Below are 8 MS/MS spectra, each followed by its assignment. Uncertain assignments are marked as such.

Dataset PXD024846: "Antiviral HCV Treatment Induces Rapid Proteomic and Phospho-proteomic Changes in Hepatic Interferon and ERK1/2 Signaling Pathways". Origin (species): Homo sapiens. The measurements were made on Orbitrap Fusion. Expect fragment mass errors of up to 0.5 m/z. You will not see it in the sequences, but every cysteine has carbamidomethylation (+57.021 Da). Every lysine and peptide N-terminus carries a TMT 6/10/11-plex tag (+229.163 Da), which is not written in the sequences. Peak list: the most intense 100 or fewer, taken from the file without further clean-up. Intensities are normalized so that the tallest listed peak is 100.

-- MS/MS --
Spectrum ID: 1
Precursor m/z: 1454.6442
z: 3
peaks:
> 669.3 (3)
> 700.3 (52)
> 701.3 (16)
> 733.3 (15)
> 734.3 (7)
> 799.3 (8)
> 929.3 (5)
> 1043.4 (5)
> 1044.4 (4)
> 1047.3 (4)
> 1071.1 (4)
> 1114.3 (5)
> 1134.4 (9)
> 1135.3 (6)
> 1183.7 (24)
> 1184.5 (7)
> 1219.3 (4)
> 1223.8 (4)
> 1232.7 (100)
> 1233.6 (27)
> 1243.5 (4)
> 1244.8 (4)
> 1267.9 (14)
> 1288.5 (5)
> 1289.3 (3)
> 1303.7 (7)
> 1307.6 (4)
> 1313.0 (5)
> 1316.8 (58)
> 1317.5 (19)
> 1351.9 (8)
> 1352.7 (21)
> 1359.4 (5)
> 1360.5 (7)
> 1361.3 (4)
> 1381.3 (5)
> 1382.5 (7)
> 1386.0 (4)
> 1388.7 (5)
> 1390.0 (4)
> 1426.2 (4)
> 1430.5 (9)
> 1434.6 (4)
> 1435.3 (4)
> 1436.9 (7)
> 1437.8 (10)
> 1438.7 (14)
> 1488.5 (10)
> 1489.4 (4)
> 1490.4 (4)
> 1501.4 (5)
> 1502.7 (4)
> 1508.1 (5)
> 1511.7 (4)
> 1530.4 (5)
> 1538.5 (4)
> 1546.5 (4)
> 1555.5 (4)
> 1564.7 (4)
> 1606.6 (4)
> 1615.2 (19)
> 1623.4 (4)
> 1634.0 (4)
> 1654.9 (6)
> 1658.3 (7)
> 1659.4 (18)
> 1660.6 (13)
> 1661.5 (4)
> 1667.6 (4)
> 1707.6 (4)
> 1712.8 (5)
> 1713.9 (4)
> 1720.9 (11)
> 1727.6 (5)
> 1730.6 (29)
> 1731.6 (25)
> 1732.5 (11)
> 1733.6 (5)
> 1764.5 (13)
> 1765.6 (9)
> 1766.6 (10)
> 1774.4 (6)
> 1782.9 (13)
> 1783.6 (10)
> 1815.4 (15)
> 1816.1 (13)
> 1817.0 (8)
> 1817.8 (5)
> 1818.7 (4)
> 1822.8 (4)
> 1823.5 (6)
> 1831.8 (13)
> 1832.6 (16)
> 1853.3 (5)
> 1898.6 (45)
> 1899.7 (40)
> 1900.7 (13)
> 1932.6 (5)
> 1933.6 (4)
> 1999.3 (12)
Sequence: M[+15.9949]LAGDPGCSPGAEGNAPAPGAGGQALASDS[+79.9663]EEADEVPEWLR (55%) / M[+15.9949]LAGDPGCSPGAEGNAPAPGAGGQALAS[+79.9663]DSEEADEVPEWLR (45%)
Peaks accounted for, assuming the first:
1232.7	y23++
1316.8	y25++
700.3	y5+
1898.6	b18+ or y17-H3PO4+
1730.6	b16+
1731.6	b16+ M+1
1615.2	y32++
1659.4	b15+
701.3	y5+ M+1
1815.4	y36++
733.3	b5+
1267.9	y24++
1831.8	b36++
1782.9	b36-H3PO4++
1660.6	b15+ M+1
1488.5	b13+
1437.8	y28++
1134.4	b9+
799.3	y6+
734.3	b5+ M+1
1658.3	y33++
1135.3	b9+ M+1
1359.4	b12+
1043.4	y8+
1114.3	y9+
1288.5	b11+
1388.7	y28-H3PO4++
1243.5	y10+
1489.4	b13+ M+1
1047.3	b8+
1044.4	y8+ M+1
1289.3	b11+ M+1

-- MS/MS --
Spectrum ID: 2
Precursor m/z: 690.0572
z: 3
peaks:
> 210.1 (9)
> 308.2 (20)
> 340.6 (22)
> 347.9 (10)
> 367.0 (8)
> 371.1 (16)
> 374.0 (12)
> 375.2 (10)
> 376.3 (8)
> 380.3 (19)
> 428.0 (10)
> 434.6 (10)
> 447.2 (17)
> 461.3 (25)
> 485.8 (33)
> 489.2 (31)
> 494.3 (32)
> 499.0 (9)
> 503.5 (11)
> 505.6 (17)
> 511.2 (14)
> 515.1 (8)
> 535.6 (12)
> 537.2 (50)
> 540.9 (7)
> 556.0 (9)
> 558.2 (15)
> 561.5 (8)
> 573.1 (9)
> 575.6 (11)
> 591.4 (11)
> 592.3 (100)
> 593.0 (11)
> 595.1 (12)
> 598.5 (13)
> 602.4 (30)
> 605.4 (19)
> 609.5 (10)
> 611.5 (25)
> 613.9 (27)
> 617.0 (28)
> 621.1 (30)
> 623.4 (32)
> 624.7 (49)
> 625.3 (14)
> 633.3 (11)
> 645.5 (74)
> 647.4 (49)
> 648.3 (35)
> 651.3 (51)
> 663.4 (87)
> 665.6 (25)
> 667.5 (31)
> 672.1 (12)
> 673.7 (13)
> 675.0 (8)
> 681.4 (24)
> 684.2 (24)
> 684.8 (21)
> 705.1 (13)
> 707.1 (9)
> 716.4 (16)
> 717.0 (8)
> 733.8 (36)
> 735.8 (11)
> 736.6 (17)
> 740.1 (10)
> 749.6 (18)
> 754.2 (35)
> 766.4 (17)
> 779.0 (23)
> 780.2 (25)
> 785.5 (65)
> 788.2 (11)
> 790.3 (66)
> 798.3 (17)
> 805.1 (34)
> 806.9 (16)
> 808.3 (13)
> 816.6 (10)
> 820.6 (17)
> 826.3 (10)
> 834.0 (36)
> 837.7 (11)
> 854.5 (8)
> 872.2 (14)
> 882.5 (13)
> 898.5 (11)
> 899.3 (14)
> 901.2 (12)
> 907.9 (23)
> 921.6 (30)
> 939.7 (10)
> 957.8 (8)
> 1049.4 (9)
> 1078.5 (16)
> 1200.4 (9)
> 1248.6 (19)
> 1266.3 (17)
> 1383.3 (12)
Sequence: LRLS[+79.9663]PNEEAFILK (99%)
Theoretical neutral mass: 2067.1535 Da
Peaks accounted for:
645.5	y9++
790.3	b11++
785.5	y11++
651.3	b9-H2O++
624.7	b8++
733.8	b10++
489.2	y2+
602.4	y3+
611.5	b9-H3PO4++
684.2	precursor-H2O+++
681.4	b4-H3PO4+
1248.6	b8+
749.6	y4+
736.6	y11-H3PO4++
798.3	b12-H3PO4++
820.6	y5+
1078.5	y7+
854.5	y12-H2O++

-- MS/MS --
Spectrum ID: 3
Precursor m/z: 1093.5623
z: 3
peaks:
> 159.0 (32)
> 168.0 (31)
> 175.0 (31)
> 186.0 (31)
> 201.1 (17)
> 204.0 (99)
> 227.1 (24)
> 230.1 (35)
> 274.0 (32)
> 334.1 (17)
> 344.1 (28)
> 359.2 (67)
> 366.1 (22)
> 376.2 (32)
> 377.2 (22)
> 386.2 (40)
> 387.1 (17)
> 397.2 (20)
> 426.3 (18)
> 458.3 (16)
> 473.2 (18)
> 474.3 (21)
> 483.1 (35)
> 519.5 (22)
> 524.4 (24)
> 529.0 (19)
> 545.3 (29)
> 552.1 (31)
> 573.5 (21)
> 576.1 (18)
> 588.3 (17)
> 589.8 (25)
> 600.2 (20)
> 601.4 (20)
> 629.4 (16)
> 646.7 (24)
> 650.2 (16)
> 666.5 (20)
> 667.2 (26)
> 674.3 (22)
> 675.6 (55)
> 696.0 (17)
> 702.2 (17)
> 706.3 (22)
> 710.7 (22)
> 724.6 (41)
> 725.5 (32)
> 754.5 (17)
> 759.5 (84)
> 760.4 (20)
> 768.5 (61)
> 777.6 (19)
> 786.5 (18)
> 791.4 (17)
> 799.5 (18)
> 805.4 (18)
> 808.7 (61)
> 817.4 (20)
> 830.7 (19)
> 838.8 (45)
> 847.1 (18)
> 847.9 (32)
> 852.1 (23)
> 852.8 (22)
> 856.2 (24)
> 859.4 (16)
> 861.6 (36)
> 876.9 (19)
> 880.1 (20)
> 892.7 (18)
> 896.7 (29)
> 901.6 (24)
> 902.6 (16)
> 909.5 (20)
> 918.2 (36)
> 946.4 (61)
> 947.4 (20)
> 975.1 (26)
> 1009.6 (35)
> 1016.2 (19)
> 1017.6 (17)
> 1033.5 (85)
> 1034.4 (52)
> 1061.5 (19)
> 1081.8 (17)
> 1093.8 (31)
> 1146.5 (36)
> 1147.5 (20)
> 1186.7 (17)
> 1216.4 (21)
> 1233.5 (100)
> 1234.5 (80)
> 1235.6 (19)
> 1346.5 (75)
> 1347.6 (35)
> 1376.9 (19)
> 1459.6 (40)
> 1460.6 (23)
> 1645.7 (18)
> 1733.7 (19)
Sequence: RPSLQGNT[+79.9663]LGGGVSWLLSLSGSQEADALR (60%) / RPS[+79.9663]LQGNTLGGGVSWLLSLSGSQEADALR (35%)
Peaks accounted for, assuming the first:
1233.5	y12+
1033.5	y10+
1346.5	y13+
359.2	y3+
768.5	b14-H3PO4++
946.4	y9+
675.6	b12-H3PO4++
1034.4	y10+ M+1
724.6	b12++ or b13-H3PO4++
1459.6	y14+
386.2	b1+
918.2	b16-H3PO4++
1146.5	y11+
861.6	b15-H3PO4++
1347.6	y13+ M+1
159.0	Imm-W
175.0	y1+
545.3	y5+
667.2	b10++
589.8	b9-H3PO4++
646.7	b11-H3PO4++
674.3	y6+
474.3	y4+
817.4	b14++
1147.5	y11+ M+1
947.4	y9+ M+1
1645.7	y15+
696.0	b11++
1186.7	b21-H2O++

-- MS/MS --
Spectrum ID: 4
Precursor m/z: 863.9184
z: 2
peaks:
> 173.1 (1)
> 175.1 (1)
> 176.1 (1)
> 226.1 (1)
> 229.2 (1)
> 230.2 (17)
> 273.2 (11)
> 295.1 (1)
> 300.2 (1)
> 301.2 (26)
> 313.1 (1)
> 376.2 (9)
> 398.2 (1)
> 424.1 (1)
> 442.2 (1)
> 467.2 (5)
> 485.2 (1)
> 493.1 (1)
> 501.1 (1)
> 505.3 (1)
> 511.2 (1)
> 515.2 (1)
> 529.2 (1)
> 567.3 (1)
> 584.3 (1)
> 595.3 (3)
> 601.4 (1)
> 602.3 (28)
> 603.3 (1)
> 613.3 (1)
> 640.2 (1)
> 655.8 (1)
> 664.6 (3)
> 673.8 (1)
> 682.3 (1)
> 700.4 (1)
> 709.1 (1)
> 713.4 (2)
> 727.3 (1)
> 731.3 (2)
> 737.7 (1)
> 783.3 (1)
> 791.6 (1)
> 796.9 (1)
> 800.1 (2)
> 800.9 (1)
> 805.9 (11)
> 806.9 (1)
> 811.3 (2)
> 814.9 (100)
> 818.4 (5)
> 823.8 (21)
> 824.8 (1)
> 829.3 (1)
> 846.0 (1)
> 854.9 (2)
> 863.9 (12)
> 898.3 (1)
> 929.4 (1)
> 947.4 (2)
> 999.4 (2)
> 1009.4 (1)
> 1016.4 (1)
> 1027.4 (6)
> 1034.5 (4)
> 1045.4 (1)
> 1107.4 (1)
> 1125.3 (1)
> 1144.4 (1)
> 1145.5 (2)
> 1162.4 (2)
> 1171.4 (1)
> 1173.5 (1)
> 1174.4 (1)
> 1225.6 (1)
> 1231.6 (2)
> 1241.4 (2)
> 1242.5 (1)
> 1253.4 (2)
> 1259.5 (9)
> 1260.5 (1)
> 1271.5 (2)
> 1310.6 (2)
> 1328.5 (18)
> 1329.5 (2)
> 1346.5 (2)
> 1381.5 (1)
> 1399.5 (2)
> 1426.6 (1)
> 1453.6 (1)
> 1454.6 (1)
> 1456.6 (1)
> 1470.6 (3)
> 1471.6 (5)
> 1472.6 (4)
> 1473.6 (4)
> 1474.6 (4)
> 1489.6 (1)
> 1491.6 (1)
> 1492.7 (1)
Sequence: APS[+79.9663]QSESEPEK (99%)
Theoretical neutral mass: 1725.8228 Da
Peaks accounted for:
814.9	precursor-H3PO4++
602.3	y3+
301.2	b1+
1328.5	y10-H3PO4+
273.2	a1+
376.2	y1+
1027.4	b8-H3PO4+
818.4	y5+
467.2	b3-H3PO4+
1034.5	y7+
595.3	b4-H3PO4+
1162.4	y8+
854.9	precursor-H2O++
947.4	y6+
1253.4	b10-H3PO4+
731.3	y4+
811.3	b6-H3PO4+
1231.6	y9-H3PO4+
682.3	b5-H3PO4+
603.3	y3+ M+1

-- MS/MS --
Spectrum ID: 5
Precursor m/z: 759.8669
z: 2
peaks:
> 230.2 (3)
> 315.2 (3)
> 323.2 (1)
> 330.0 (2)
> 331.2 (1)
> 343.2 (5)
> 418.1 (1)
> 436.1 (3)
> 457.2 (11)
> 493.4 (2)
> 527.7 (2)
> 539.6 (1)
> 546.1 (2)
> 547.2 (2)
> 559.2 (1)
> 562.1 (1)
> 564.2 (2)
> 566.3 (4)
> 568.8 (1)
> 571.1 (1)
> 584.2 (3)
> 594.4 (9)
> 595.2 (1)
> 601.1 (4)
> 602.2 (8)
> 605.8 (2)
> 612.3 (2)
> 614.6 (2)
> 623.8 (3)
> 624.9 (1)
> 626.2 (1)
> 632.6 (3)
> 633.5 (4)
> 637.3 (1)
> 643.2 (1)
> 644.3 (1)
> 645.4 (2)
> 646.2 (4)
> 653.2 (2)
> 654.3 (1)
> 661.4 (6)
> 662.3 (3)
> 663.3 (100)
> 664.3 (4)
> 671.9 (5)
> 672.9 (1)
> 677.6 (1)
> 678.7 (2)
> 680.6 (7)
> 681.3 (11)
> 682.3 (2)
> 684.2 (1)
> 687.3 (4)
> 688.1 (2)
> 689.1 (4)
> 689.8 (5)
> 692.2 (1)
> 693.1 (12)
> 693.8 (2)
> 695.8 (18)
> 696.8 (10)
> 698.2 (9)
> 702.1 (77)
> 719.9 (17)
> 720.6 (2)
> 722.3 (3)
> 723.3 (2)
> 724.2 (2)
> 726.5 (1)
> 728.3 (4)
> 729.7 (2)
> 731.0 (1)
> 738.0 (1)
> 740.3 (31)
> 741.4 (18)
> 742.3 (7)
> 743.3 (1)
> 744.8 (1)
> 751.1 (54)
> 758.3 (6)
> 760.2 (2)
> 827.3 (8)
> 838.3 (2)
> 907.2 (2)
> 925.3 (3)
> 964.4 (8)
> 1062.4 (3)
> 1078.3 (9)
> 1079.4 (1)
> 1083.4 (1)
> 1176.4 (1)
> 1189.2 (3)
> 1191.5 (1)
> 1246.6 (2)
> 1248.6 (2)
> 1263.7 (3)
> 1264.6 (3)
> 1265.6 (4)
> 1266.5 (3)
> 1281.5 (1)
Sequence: LNHSPPQSS[+79.9663]SR (30%) / LNHS[+79.9663]PPQSSSR (25%) / LNHSPPQS[+79.9663]SSR (20%) / LNHSPPQSSS[+79.9663]R (20%)
Peaks accounted for, assuming the first:
663.3	b4-H2O+
751.1	precursor-H2O++
740.3	y7-H3PO4+
681.3	b4+
457.2	b2+
594.4	b3+
1078.3	y10-H3PO4+
827.3	y8-H3PO4+
964.4	y9-H3PO4+
343.2	b1+
566.3	a3+
623.8	b10-H3PO4++
1062.4	y9+
315.2	a1+
925.3	y8+
838.3	y7+
682.3	b4+ M+1
1246.6	b10-H3PO4+
595.2	b3+ M+1
418.1	y4-H3PO4+
331.2	y3-H3PO4+
1079.4	y10-H3PO4+ M+1

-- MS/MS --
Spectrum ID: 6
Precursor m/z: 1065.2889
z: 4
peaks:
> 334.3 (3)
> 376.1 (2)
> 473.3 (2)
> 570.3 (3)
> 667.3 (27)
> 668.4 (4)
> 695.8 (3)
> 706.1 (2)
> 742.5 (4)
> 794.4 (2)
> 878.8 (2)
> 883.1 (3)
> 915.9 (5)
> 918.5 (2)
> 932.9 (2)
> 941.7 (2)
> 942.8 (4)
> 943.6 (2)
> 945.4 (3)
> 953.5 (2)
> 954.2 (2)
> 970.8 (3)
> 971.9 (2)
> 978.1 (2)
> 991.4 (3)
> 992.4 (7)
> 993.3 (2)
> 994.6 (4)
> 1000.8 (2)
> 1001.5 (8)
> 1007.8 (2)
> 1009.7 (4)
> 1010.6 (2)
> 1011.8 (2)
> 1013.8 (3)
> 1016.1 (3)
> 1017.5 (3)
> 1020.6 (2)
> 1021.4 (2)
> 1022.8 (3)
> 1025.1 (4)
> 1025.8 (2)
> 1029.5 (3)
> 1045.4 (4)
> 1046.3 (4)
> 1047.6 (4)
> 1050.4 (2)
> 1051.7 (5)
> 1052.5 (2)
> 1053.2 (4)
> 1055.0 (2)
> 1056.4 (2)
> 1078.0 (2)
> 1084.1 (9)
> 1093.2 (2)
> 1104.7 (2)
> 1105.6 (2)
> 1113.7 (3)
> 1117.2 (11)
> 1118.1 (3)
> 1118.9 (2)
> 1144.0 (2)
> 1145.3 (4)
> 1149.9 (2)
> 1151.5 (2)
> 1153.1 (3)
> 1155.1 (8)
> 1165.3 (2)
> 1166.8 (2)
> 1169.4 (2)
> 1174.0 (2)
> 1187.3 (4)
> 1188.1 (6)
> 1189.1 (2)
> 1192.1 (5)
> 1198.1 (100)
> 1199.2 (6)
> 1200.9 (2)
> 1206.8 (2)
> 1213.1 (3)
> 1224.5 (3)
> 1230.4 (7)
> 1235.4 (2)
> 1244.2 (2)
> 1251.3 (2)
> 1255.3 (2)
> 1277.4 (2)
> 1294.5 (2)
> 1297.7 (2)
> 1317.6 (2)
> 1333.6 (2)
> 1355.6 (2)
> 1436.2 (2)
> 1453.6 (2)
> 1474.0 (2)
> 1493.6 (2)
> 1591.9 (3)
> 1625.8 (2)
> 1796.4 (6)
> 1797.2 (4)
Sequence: T[+79.9663]PGRPLSSYGM[+15.9949]DSRPPM[+15.9949]AIFELLDYIVNEPPPK (45%) / TPGRPLS[+79.9663]SYGM[+15.9949]DSRPPM[+15.9949]AIFELLDYIVNEPPPK (20%) / TPGRPLSS[+79.9663]YGM[+15.9949]DSRPPM[+15.9949]AIFELLDYIVNEPPPK (15%) / TPGRPLSSYGM[+15.9949]DS[+79.9663]RPPM[+15.9949]AIFELLDYIVNEPPPK (15%)
Peaks accounted for, assuming the first:
1198.1	b29+++
667.3	y4+
1117.2	b27+++
1084.1	b26+++
1001.5	b7-NH3+
1009.7	y7+
668.4	y4+ M+1
570.3	y3+
334.3	y4++
376.1	y1+
473.3	y2+
1010.6	y7+ M+1

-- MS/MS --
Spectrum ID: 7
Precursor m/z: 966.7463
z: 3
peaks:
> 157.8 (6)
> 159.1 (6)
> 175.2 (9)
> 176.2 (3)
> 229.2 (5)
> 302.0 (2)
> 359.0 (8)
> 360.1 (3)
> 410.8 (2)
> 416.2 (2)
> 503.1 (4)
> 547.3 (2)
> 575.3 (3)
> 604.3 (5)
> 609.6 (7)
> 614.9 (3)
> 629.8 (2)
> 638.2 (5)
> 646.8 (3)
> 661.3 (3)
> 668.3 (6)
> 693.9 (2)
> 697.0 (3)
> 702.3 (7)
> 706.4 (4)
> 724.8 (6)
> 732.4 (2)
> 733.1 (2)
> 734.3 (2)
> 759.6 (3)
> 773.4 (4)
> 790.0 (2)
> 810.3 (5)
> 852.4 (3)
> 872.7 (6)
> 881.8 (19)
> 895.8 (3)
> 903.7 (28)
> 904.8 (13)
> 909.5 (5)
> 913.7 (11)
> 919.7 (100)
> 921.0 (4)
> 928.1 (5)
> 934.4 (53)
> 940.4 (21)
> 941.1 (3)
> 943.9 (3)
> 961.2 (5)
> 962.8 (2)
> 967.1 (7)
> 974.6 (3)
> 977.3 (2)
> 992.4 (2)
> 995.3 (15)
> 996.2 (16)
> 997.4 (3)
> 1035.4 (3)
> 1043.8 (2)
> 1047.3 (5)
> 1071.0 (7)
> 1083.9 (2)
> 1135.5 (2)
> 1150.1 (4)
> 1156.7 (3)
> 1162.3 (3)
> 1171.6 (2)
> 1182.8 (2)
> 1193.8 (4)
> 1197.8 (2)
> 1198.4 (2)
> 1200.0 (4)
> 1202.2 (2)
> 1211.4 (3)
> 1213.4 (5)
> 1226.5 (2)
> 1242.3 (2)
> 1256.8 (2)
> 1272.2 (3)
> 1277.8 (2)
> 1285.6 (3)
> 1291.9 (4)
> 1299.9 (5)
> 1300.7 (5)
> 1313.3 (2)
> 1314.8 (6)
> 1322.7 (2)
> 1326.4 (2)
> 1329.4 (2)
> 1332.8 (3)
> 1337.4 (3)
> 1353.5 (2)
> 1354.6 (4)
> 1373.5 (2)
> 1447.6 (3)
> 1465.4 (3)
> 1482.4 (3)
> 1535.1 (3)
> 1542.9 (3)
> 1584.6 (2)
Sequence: EGSTEFDWGDETS[+79.9663]RDSEASSVAAR (40%) / EGSTEFDWGDETSRDS[+79.9663]EASSVAAR (30%) / EGSTEFDWGDET[+79.9663]SRDSEASSVAAR (10%) / EGSTEFDWGDETSRDSEASS[+79.9663]VAAR (10%)
Peaks accounted for, assuming the first:
934.4	precursor-H3PO4+++
903.7	y17-H3PO4++
995.3	b7+
175.2	y1+
359.0	b1+
604.3	b4+
810.3	y16-H3PO4++
1482.4	b11+
661.3	y7+
1447.6	y14-H3PO4+
992.4	y10+
1353.5	b10+
977.3	b7-H2O+

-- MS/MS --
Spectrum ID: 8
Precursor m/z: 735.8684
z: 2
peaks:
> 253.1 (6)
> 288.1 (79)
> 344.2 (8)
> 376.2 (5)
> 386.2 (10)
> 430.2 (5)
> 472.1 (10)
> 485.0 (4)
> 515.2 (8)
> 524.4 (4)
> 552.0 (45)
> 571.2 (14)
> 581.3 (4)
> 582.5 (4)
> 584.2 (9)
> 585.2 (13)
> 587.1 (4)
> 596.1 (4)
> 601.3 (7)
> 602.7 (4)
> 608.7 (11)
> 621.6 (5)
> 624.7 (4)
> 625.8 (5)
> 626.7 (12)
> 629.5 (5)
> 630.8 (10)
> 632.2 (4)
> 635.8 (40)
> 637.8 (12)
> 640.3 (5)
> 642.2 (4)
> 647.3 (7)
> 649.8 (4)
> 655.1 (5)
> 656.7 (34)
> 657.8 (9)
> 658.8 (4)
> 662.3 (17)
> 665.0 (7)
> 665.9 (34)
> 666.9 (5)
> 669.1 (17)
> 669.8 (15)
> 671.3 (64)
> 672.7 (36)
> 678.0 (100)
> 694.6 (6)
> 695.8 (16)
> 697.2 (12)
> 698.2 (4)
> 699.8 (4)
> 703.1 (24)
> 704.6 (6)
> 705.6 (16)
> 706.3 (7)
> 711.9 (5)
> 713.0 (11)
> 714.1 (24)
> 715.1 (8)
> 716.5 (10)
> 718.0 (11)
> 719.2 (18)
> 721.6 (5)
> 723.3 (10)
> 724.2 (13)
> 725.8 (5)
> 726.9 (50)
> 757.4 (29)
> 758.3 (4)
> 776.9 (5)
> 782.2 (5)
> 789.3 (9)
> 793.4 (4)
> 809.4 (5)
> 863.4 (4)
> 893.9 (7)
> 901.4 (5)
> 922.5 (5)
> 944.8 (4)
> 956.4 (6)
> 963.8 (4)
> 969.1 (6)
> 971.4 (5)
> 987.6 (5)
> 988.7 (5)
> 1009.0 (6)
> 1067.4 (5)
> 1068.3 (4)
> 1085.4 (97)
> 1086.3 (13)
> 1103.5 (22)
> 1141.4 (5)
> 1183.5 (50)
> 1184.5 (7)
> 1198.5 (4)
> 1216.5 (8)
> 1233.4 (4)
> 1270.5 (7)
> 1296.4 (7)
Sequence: RESWIS[+79.9663]DIR (90%) / RES[+79.9663]WISDIR (5%)
Theoretical neutral mass: 1469.7231 Da
Peaks accounted for, assuming the first:
1085.4	y8+
288.1	y2+
726.9	precursor-H2O++
1183.5	b7+
1086.3	y8+ M+1
585.2	b3-NH3+ or y5-H3PO4+
386.2	b1+
472.1	y4-H3PO4+
584.2	b3-H2O+
515.2	b2+
1184.5	b7+ M+1
1296.4	b8+
956.4	y7+
901.4	b5+
1067.4	y8-H2O+
1198.5	b8-H3PO4+